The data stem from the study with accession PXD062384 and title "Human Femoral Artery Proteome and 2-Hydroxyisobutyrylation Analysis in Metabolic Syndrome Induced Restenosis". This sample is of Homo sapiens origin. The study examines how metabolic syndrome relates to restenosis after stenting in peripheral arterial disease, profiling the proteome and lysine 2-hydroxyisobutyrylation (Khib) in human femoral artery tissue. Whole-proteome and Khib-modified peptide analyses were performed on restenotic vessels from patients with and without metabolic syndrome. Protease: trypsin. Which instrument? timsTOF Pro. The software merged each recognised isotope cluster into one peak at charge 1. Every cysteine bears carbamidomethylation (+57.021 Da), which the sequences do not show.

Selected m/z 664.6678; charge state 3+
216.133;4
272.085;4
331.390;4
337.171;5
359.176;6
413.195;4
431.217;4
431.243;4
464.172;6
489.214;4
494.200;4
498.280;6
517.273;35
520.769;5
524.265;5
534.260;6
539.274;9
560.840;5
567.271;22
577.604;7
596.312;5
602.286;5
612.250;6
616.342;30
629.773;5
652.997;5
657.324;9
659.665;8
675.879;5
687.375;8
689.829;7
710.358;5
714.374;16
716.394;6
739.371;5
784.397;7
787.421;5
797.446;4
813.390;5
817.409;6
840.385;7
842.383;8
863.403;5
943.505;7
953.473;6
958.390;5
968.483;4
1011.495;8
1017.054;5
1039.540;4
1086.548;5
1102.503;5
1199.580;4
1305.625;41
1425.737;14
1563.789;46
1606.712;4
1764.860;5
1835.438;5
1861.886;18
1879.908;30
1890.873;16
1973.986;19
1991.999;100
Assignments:
ion	m/z
b3	359.176
y5	517.273
internal-HLCI	524.265
a5	539.274
b5	567.271
y6	616.342
y7	687.375
y16^2	817.409
b7	840.385
b8	953.473
y10	968.483
y11	1039.540
b12	1305.625
y14	1425.737
y17	1764.860
y18-NH3	1861.886
precursor	1991.999
Peptide: INMAHLCIAGSHAVN[Deamidated]GVAR
Confidence in the match: 0.85
Mods: deamidation on N15
Calculated monoisotopic mass: 1990.9829 Da
Explained intensity: 48%
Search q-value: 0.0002
Neutral mass: 1990.982 Da
Residues the ladder does not order: I1-N2, A4-H5, L6-C7, G10-H12, N15-R19